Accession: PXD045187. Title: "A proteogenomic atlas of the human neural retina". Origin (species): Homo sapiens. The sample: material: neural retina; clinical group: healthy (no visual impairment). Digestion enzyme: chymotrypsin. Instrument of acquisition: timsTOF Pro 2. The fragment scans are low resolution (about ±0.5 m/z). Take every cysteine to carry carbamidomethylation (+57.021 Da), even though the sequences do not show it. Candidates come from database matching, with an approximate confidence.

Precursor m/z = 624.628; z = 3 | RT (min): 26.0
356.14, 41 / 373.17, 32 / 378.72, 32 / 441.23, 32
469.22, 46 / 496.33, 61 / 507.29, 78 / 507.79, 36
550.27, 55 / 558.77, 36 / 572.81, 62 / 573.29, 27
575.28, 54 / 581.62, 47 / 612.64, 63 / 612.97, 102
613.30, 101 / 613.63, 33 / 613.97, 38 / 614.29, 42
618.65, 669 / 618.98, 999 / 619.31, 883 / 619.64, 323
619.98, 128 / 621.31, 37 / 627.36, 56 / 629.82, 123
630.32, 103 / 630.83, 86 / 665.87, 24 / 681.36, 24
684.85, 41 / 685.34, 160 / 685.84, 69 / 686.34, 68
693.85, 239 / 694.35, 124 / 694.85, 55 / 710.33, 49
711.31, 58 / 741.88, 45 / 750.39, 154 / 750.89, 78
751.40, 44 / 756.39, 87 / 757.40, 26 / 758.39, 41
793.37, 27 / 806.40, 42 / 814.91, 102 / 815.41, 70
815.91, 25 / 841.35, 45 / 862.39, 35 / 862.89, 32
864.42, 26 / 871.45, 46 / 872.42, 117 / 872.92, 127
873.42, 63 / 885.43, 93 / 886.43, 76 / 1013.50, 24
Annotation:
496.33 y4
627.36 y5
756.39 y6
885.43 y7
1013.50 y8
507.29 y8++
572.81 y9++
629.82 y10++
693.85 y11++
750.39 y12++
814.91 y13++
872.42 y14++
373.17 b3
710.33 b6-H2O
618.98 precursor-H2O+++
757.40 y6 M+1
Plausible peptides:
#1 QDEIQNMKEEMARHL 0.99
Modifications: none; Elemental formula: C76H126N24O27S2; Monoisotopic mass: 1870.8666 Da; Share of listed intensity explained: 34%; Organism: Homo sapiens; Precursor neutral mass: 1870.862 Da; Order not shown by the fragments: A12-L15